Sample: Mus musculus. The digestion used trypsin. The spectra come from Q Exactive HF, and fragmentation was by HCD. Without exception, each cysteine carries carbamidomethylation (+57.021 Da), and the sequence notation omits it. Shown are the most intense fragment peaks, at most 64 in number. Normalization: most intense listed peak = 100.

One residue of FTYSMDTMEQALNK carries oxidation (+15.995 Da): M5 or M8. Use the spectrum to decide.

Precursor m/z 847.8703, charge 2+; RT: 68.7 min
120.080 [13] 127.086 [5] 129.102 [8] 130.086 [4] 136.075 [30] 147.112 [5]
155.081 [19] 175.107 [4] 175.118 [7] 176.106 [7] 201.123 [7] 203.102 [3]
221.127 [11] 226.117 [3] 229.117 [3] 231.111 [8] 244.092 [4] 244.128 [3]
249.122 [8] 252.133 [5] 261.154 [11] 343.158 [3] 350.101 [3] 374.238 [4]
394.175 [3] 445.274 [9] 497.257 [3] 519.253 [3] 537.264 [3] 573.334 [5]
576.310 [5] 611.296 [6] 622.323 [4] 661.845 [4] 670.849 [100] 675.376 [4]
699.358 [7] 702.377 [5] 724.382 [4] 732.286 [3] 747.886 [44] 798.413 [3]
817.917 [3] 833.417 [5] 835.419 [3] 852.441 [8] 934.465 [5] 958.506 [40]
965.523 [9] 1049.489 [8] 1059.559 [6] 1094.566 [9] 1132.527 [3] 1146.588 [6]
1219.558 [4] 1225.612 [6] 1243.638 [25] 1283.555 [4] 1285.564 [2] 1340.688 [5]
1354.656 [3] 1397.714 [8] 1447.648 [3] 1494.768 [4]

The modified site is M5, giving FTYSM[+15.9949]DTMEQALNK. Modification at M5 explains y7 at 833.417, y8 at 934.465 and y9 at 1049.489; modification at M8 does not.

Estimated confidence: confident
What each peak is: 120.080 = imm(F), 129.102 = y1-H2O, 130.086 = y1-NH3, 136.075 = imm(Y), 147.112 = y1, 221.127 = a2, 231.111 = b2-H2O, 244.128 = y2-NH3, 249.122 = b2, 261.154 = y2, 350.101 = internal-SM[+15.9949]D, 374.238 = y3, 394.175 = b3-H2O, 445.274 = y4, 573.334 = y5, 702.377 = y6, 833.417 = y7, 934.465 = y8, 1049.489 = y9, 1132.527 = y10-CH4SO, 1219.558 = y11-CH4SO, 1283.555 = y11